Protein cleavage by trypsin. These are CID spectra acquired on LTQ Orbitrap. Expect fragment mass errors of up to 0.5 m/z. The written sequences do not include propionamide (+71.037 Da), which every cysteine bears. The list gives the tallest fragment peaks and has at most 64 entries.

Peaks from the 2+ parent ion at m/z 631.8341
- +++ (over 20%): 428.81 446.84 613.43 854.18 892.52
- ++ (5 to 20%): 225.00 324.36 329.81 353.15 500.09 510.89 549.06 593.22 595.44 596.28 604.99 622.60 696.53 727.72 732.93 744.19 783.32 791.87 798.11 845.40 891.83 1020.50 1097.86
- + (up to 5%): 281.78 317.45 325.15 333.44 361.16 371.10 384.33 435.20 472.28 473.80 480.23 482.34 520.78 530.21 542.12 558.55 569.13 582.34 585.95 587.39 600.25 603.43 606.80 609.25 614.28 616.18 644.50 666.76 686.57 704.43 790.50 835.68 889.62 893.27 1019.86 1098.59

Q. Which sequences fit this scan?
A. ELGAPVTDYGLK
Match probability: 99%

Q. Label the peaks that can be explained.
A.
- y8, 892.52
- y8(2+), 446.84
- b4-H2O, 353.15
- y6, 696.53
- y10(2+), 510.89
- b8, 783.32
- y10, 1020.50
- y5, 595.44
- b4, 371.10
- y4, 480.23
- y3, 317.45
- b11-H2O, 1098.59

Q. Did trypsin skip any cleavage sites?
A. There are none.

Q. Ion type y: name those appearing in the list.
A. y3, y4, y5, y6, y8 and y10.

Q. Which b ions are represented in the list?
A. b4 and b8.